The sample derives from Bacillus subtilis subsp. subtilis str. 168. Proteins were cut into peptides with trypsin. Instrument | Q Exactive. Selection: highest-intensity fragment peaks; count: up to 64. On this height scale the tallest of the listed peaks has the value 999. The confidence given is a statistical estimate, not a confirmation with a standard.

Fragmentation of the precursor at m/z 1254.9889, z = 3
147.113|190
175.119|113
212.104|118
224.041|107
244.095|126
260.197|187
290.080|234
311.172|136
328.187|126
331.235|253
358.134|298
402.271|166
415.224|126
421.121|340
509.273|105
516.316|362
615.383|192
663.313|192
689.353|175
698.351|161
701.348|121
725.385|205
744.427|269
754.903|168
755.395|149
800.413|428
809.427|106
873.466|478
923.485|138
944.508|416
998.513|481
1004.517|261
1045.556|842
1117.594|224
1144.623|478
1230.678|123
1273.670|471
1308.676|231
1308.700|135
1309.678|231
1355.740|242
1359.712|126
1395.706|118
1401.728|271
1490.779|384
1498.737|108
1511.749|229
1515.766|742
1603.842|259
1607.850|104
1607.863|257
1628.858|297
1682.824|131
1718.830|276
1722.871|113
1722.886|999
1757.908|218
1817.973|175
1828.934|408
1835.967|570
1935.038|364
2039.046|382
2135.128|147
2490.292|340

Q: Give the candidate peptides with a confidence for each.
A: LN[+0.9840]GGAMRVPTPNVSLVDLVAELNQEVTAEEVNAALK
Posterior probability: 90%

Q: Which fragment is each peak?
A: 147.11 (y1), 260.20 (y2), 331.24 (y3), 402.27 (y4), 516.32 (y5), 615.38 (y6), 744.43 (y7), 873.47 (y8), 944.51 (y9), 1045.56 (y10), 1144.62 (y11), 1273.67 (y12), 1401.73 (y13), 1515.77 (y14), 1628.86 (y15), 1757.91 (y16), 1828.93 (y17), 701.35 (b7), 800.41 (b8), 998.51 (b10), 1308.68 (b13), 1395.71 (b14), 698.35 (b14 2+), 754.90 (b15 2+), 1607.86 (b16), 1722.89 (b17), 1835.97 (b18), 1935.04 (b19), 2135.13 (b21), 2490.29 (b24), 1359.71 (b26 2+), 1498.74 (y14-NH3), 689.35 (b14-H2O 2+), 1490.78 (b15-H2O), 1817.97 (b18-H2O), 212.10 (int PN), 311.17 (int PNV), 328.19 (int LVD), 509.27 (int PTPNV), 1309.68 (b13 13C)